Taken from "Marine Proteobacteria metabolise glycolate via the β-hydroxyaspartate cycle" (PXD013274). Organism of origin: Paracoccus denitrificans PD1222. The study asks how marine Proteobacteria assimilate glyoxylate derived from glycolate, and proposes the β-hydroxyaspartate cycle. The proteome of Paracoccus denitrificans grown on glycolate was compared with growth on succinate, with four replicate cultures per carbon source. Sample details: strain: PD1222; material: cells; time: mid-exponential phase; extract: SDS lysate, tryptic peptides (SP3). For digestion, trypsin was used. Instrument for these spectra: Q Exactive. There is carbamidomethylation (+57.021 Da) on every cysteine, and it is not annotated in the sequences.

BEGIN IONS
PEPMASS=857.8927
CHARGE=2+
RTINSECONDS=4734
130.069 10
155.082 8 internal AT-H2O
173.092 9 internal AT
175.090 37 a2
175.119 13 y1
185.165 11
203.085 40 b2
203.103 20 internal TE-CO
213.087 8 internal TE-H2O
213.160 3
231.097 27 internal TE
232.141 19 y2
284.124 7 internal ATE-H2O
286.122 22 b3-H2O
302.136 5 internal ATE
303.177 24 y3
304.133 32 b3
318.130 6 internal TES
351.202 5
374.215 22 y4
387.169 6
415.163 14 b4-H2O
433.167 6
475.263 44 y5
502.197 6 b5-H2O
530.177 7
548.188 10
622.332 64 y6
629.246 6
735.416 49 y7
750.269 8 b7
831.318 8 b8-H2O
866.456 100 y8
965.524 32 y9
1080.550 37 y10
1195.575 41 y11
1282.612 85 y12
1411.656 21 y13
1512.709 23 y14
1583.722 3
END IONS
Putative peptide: MATESDDVMLFTAAGR, 0.99
Formula: C71H115N19O26S2
Precursor error: +0.4 ppm
Explained intensity: 92%
Cleavages seen: 14 of 15
From protein: DNA gyrase subunit A (gyrA, A1B8T7)
Position in protein: 699-714
Order taken from the database: M1-A2